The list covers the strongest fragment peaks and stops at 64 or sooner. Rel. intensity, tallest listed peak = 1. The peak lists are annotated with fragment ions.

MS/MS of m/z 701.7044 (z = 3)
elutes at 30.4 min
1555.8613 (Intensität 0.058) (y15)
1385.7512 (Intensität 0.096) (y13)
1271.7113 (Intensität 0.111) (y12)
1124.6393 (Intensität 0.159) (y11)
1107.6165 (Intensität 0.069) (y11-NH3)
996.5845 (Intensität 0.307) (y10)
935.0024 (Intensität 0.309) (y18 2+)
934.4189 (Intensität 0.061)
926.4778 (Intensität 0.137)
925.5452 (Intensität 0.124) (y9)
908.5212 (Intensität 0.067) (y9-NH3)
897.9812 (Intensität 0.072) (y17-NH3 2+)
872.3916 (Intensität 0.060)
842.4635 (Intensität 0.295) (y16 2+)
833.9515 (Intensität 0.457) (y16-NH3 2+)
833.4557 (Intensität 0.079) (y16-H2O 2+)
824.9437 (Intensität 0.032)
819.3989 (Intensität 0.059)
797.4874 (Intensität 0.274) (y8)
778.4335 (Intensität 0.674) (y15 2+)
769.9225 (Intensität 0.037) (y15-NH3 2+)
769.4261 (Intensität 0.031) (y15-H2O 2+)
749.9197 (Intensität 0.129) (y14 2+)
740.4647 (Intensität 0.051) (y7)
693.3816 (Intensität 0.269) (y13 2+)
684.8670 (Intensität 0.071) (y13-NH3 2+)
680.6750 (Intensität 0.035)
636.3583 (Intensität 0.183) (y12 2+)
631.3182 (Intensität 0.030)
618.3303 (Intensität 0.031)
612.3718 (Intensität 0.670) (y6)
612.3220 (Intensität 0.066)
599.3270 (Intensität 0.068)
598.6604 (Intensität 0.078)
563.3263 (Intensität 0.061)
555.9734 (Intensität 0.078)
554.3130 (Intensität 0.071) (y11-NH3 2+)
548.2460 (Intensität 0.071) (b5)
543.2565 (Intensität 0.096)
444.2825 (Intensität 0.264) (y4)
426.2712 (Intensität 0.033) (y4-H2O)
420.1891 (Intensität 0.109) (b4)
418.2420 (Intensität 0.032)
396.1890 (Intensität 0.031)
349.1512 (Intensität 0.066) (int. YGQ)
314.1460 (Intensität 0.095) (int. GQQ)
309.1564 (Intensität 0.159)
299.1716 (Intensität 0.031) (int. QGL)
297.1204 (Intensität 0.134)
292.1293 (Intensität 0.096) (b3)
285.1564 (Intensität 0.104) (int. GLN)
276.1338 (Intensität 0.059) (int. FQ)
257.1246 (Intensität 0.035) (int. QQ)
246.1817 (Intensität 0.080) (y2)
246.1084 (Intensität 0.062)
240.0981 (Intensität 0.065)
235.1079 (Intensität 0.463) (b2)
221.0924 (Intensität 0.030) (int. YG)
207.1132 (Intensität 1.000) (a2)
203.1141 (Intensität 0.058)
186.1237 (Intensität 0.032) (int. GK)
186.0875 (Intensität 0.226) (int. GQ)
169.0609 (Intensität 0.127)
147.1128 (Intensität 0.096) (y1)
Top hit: AYGQQGLNFQAQGKPAPTVK, very high, 99%
Modifications: none
Formula: C94H147N27O28
Theoretical neutral mass: 2102.0909 Da
Error: +0.2 ppm
Backbone bonds with an ion: 16 of 19
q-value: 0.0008
Protein's organism: Synechocystis sp.

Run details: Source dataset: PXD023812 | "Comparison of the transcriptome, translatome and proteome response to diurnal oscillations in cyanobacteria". The sample analysed here came from Synechocystis sp. PCC 6803 substr. GT-I. The protease here was trypsin. Spectra from Q Exactive HF, fragmentation method HCD.